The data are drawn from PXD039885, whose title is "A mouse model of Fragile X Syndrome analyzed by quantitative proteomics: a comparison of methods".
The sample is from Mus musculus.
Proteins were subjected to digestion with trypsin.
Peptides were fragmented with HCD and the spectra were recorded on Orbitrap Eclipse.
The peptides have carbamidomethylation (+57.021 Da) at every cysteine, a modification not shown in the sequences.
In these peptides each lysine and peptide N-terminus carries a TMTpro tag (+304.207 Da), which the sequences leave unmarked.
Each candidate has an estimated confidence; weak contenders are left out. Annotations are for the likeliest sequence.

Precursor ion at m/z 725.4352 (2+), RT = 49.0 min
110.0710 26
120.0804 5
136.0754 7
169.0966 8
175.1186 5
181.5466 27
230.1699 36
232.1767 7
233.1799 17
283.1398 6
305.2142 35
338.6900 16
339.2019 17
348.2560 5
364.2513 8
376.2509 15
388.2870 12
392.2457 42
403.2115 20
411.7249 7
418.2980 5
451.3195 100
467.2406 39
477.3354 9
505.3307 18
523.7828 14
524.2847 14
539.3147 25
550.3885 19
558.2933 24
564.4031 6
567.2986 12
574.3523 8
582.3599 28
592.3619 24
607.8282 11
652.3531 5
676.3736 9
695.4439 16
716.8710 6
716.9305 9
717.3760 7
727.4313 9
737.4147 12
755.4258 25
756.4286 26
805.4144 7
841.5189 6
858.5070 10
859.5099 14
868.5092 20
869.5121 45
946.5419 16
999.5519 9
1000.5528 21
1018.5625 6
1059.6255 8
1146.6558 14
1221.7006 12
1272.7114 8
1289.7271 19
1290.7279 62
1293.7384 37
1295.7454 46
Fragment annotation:
451.3195,y1
392.2457,b1
305.2142,whole tag
582.3599,y2
755.4258,b4
592.3619,b3
868.5092,b5
505.3307,b2
695.4439,y3
737.4147,b4-H2O
858.5070,y4
999.5519,b6
727.4313,a4
477.3354,a2
574.3523,b3-H2O
364.2513,a1
136.0754,immonium Y
Peptide candidates: {"SLSYLMK": "very strong, 99%"}
Modified residues: only the fixed ones | Share of listed intensity explained: 33% | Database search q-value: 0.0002 | Protein match: MAGUK p55 subfamily member 3 (Mpp3, O88910) | Order not fixed by the main ion series: none